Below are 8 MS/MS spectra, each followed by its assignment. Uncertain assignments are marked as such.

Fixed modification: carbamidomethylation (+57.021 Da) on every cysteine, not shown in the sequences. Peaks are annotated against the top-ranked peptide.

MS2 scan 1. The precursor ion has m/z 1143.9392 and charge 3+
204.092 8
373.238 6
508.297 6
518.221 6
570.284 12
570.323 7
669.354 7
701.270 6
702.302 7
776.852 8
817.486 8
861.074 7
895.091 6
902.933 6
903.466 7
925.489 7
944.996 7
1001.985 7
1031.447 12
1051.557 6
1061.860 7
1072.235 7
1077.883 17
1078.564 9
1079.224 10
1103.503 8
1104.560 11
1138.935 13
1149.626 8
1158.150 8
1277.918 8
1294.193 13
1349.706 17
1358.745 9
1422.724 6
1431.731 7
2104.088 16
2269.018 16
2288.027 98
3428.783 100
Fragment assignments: 570.284 is b7-H2O; 508.297 is y4; 1051.557 is y19^2
First choice: VVSGSGTQEASILVTIQ[+0.9840]QTLSPSHSQSVVHPVR (prob. 20%) / VVSGSGTQEASILVTIQQ[+0.9840]TLSPSHSQSVVHPVR (prob. 20%) / VVSGSGTQEASILVTIQQTLSPSHSQ[+0.9840]SVVHPVR (prob. 15%)

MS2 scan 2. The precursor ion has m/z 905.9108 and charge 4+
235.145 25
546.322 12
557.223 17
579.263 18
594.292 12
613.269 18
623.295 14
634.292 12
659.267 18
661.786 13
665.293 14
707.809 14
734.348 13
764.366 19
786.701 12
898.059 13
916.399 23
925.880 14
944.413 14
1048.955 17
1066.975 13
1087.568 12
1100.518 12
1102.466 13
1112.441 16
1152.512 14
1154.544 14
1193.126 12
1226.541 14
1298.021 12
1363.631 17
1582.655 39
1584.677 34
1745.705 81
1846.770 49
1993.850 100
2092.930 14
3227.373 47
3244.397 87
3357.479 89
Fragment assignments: 1993.850 is y17; 3357.479 is y30; 3244.397 is y29; 1745.705 is y15; 1846.770 is y16; 3227.373 is y29-NH3; 1582.655 is y14; 235.145 is a2; 764.366 is b14^2; 613.269 is y10^2; 1112.441 is y9; 2092.930 is y18; 665.293 is y17^3; 1102.466 is y19-NH3^2; 661.786 is y11-NH3^2; 634.292 is b12-NH3^2; 546.322 is b5
First choice: YVIGLEDHVGSNDQVFTYN[+0.9840]GANLETCEHSHGR picked at isotope +1 (prob. 65%) / YVIGLEDHVGSNDQVFTYNGAN[+0.9840]LETCEHSHGR picked at isotope +1 (prob. 25%)

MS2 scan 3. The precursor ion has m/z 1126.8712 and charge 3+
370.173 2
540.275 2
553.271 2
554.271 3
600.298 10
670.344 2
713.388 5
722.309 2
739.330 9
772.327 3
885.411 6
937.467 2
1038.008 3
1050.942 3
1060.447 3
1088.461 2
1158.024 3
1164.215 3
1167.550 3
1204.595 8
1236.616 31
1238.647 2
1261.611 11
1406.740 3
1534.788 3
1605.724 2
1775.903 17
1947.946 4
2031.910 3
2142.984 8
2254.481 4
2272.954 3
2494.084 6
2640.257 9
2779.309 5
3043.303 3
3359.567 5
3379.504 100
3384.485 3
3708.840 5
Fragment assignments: 1236.616 is y13; 1775.903 is y19; 600.298 is y6; 2640.257 is y28; 739.330 is b8; 2142.984 is b23; 2779.309 is b30; 713.388 is y7; 1038.008 is y22^2; 1406.740 is y15; 1534.788 is y16; 540.275 is int. P[+15.9949]GAQGL; 722.309 is b8-NH3; 553.271 is b6; 370.173 is int. P[+15.9949]GAQ
First choice: GNVGPQGEP[+15.9949]GPP[+15.9949]GQQGNP[+15.9949]GAQGLP[+15.9949]GPQGAIGPP[+15.9949]GEK (prob. 30%)

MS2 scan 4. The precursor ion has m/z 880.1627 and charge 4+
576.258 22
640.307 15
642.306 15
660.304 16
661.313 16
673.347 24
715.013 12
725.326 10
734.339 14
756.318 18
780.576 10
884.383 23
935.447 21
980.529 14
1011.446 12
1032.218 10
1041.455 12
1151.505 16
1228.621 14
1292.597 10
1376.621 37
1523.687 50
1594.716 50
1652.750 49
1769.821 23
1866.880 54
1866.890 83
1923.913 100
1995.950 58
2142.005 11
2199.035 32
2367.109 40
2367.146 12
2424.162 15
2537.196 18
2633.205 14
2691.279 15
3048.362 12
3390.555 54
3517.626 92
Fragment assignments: 1923.913 is y21; 3517.626 is prec; 1866.880 is y20; 1523.687 is b17; 1594.716 is b18; 2367.109 is y26; 1376.621 is b16; 2199.035 is y24; 673.347 is y7; 884.383 is b10; 1769.821 is y19; 576.258 is b13^2; 756.318 is b8; 2537.196 is y28; 1151.505 is b13; 660.304 is b15^2; 2691.279 is y30; 2424.162 is y27; 1228.621 is y13; 2142.005 is y23
First choice: GAP[+15.9949]GDRGEAGPP[+15.9949]GPAGFAGPP[+15.9949]GADGQP[+15.9949]GAKGEPGDTGVK (prob. 30%)

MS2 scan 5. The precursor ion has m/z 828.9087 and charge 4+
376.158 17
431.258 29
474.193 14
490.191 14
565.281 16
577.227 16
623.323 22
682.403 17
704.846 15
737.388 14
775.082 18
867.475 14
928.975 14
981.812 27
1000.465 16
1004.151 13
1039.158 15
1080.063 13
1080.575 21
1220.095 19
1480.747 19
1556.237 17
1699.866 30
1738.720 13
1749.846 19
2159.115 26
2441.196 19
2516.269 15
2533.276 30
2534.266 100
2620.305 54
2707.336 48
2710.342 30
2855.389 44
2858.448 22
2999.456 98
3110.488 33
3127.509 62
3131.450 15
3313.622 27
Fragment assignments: 2534.266 is y21; 2999.456 is y26; 2855.389 is y24; 3110.488 is y27-H2O; 1699.866 is y14; 431.258 is y4; 2159.115 is y18; 1556.237 is y27-NH3^2; 2516.269 is y21-H2O; 867.475 is y7; 737.388 is y12^2; 1004.151 is b26^3; 1080.063 is y18^2
First choice: ALEGSFSSPN[+0.9840]YPKPHPELAYCVWHIQVGK (prob. 70%) / ALEGSFSSPNYPKPHPELAYCVWHIQVGK picked at isotope +1 (prob. 10%)

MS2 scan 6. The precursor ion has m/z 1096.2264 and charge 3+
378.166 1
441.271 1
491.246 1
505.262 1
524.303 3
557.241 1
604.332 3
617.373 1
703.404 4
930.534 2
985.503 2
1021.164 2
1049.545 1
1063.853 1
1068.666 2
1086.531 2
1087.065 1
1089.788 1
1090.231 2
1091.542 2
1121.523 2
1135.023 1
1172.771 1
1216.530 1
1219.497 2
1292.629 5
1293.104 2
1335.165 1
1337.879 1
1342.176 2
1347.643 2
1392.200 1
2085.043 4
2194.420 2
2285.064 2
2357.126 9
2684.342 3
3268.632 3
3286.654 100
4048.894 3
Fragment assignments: 3286.654 is prec; 2357.126 is y22; 1292.629 is y24^2; 703.404 is b6; 604.332 is b5; 1342.176 is y25^2; 985.503 is y18^2; 930.534 is b8; 1090.231 is prec-H2O^3; 505.262 is b4; 617.373 is y5; 1135.023 is y21-NH3^2
First choice: LLDYVVNIADSNGNTALHYSVSHAN[+0.9840]FPVVR (prob. 30%) / LLDYVVNIADSNGN[+0.9840]TALHYSVSHANFPVVR (prob. 20%) / LLDYVVNIADSN[+0.9840]GNTALHYSVSHANFPVVR (prob. 5%)

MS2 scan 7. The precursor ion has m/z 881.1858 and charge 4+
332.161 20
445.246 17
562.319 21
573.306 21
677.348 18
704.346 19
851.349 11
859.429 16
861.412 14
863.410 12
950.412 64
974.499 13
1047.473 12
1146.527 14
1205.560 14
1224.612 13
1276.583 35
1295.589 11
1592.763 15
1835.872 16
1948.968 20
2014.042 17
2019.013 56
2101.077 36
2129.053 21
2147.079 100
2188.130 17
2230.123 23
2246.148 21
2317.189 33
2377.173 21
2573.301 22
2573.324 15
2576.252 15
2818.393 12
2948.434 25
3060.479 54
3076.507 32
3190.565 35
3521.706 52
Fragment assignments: 2147.079 is y18; 2019.013 is y17; 3060.479 is y27-NH3; 3521.706 is prec; 1276.583 is b12; 3190.565 is y28; 2317.189 is y20; 2246.148 is y19; 573.306 is b5; 2129.053 is y18-H2O; 562.319 is y4; 332.161 is b3; 704.346 is b6; 677.348 is y5; 445.246 is b4; 1592.763 is y13; 1205.560 is b11; 861.412 is y14^2; 974.499 is y16^2; 2818.393 is y25; 863.410 is y7
First choice: M[+15.9949]ALIQMGSVEEAVQALIELHNHDLGEN[+0.9840]HHLR (prob. 90%)

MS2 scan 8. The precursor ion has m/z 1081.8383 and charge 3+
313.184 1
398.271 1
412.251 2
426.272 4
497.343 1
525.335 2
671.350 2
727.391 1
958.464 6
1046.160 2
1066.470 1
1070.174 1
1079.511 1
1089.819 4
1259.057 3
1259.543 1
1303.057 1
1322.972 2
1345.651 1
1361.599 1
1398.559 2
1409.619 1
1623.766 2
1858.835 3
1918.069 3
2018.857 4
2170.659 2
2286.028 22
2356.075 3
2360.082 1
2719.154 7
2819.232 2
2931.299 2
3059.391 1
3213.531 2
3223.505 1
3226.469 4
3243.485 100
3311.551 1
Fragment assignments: 3243.485 is prec; 2286.028 is y20; 2719.154 is y24; 958.464 is b10; 426.272 is b5; 2018.857 is y17; 1259.057 is y22^2; 1858.835 is y16; 2931.299 is y26; 525.335 is b6; 671.350 is y6; 1345.651 is y12; 313.184 is b4; 1409.619 is y25^2; 3059.391 is y28; 497.343 is a6; 1066.470 is y18^2; 727.391 is b8
First choice: ALGALVDSCAPGLCPDWDSWDASKPVNN[+0.9840]AR (prob. 45%) / ALGALVDSCAPGLCPDWDSWDASKPVN[+0.9840]NAR (prob. 45%)

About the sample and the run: The sample analysed here came from Mus musculus. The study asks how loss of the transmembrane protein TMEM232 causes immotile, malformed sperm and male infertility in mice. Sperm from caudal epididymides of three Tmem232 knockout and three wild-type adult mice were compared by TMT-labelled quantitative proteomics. Digested with trypsin. The spectra were recorded on timsTOF Pro. Fragment peaks have been charge-reduced to 1+ wherever their charge could be determined.